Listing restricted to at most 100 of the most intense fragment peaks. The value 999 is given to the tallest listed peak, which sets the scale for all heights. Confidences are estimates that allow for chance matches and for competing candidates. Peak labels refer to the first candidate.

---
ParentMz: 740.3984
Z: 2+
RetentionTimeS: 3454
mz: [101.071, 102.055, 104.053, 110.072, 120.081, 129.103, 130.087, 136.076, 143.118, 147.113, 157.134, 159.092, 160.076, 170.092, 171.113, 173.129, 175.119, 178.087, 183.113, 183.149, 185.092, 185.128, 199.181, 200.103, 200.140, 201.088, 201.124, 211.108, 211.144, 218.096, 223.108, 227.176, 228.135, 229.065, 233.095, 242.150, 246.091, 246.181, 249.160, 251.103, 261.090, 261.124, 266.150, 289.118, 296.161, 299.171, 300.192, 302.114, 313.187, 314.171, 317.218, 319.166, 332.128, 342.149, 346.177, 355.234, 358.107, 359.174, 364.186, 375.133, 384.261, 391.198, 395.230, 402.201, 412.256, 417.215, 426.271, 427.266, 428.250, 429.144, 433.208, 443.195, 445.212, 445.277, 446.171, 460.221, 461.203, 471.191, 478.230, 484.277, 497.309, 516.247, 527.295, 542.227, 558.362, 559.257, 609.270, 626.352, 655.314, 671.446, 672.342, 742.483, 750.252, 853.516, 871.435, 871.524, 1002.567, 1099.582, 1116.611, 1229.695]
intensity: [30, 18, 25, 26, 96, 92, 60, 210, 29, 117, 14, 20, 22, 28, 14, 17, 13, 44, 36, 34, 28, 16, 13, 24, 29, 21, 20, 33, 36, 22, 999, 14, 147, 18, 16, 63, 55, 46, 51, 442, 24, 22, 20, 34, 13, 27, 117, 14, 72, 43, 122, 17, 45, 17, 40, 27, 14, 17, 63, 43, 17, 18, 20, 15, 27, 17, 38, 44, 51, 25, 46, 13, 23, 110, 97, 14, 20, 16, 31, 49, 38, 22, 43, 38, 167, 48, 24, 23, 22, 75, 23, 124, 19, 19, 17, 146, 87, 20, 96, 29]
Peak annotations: y1+ 147.113 | y2+ 246.181 | y3+ 317.218 | y4+ 445.277 | y5+ 558.362 | y6+ 671.446 | y7+ 742.483 | y8+ 871.524 | y9+ 1002.567 | y10+ 1116.611 | y11+ 1229.695 | b2+ 251.103 | b3+ 364.186 | b4+ 478.230 | b5+ 609.270 | y1-H2O+ 129.103 | y1-NH3+ 130.087 | y3-NH3+ 300.192 | y4-H2O+ 427.266 | y4-NH3+ 428.250 | y8-H2O+ 853.516 | y10-NH3+ 1099.582 | b2-H2O+ 233.095 | b3-H2O+ 346.177 | b4-H2O+ 460.221 | b4-NH3+ 461.203 | a2+ 223.108 | internal AV-CO 143.118 | internal AI-CO 157.134 | internal AV 171.113 | internal AI 185.128 | internal IL-CO 199.181 | internal QA 200.103 | internal LN-CO 200.140 | internal EA 201.088 | internal NM-CO 218.096 | internal IL 227.176 | internal LN 228.135 | internal LQ 242.150 | internal NM 246.091 | internal ME 261.090 | internal EAI-H2O 296.161 | internal QAV 299.171 | internal LQA 313.187 | internal EAI 314.171 | internal MEA 332.128 | internal ILQ 355.234 | internal LNM 359.174 | internal NME 375.133 | internal YLN 391.198 | internal LQAV 412.256 | internal AILQ 426.271 | internal MEAI 445.212 | internal NMEA 446.171 | Imm-Q 101.071 | Imm-E 102.055 | Imm-M 104.053 | Imm-Y 136.076
Suggested sequence: SYLNMEAILQAVK
Estimated probability: 0.99
Mods: none
Explained intensity: 79%
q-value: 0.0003
Neutral mass: 1478.782 Da
Order not fixed by the main ion series: S1-Y2

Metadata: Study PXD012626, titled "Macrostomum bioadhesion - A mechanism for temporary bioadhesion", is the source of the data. Organism: Macrostomum lignano. Conditions of this sample: strain: DV1. Proteins were cut into peptides with trypsin. Measured on Q Exactive (HCD).